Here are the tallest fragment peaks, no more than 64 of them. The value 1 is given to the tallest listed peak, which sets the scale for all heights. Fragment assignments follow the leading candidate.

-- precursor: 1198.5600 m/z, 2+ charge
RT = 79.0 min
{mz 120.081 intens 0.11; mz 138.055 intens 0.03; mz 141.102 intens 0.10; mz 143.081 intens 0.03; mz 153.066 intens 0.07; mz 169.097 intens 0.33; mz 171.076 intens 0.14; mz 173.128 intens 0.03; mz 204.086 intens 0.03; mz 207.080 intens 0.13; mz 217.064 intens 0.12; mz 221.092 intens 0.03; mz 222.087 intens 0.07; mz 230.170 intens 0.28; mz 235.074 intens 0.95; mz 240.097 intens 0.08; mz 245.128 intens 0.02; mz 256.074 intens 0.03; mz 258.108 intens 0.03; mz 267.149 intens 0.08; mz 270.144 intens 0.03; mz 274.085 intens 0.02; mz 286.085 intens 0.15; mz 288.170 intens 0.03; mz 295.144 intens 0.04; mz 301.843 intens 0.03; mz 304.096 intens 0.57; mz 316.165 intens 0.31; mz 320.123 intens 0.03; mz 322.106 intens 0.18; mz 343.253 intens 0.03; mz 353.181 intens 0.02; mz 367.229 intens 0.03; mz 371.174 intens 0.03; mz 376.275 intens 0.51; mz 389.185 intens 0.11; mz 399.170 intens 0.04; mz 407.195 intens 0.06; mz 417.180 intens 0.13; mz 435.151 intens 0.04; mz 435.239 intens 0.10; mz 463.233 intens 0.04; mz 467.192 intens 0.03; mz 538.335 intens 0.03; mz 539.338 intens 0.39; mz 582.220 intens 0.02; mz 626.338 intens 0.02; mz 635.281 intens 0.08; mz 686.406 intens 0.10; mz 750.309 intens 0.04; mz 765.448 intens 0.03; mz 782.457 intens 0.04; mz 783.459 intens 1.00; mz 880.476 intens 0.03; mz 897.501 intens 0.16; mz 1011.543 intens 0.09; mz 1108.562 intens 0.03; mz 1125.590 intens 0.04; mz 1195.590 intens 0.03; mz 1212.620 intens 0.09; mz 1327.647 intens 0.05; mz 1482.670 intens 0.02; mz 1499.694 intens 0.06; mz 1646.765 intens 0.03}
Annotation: 376.275 (y1) | 539.338 (y2) | 686.406 (y3) | 783.459 (y4) | 897.501 (y5) | 1011.543 (y6) | 1125.590 (y7) | 1212.620 (y8) | 1327.647 (y9) | 1499.694 (y11) | 1646.765 (y12) | 235.074 (b2) | 322.106 (b3) | 765.448 (y4-H2O) | 880.476 (y5-NH3) | 1108.562 (y7-NH3) | 1195.590 (y8-NH3) | 1482.670 (y11-NH3) | 171.076 (b2-CH4SO) | 217.064 (b2-H2O) | 258.108 (b3-CH4SO) | 304.096 (b3-H2O) | 417.180 (b4-H2O) | 207.080 (a2) | 141.102 (int. PA-CO) | 169.097 (int. PA) | 245.128 (int. PF) | 267.149 (int. FF-CO) | 295.144 (int. FF) | 316.165 (int. PAF) | 320.123 (int. FGD) | 435.151 (int. FGDD) | 463.233 (int. PAFF) | 467.192 (int. FFGD) | 635.281 (int. PAFFGD) | 120.081 (Imm-F) | 230.170 (intact tag)
Rank 1: M[Oxidation]SSIPAFFGDDSNNNPFYK[TMT6plex], secure
Formula: C105[13C]4H155N24[15N]O34S
Calculated mass: 2395.0994 Da
Explained intensity: 84%
Backbone bonds with an ion: 13 of 18
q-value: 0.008
Protein match: Hemocyanin type 1 (A0A7R6RYX0)
Position in protein: 3026-3044
Neutral mass: 2395.105 Da
Residues whose order the peaks leave open: M1-S2, I4-F7, G9-D10

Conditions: The sample analysed here came from Haliotis discus hannai. The study asks why abalone movement behaviour differs between day and night. Cerebral ganglia of Haliotis discus hannai were collected at midnight (group D) and noon (group L) and compared by TMT quantitative proteomics; the labelled peptide mix was fractionated into 10 fractions, each run once. Recorded for this sample: run type: fraction series; material: cerebral ganglion; time of day: 00:00 (group D) and 12:00 (group L) mixed in TMT set. Cleaved with trypsin. The spectra come from LTQ FT, and fragmentation was by HCD.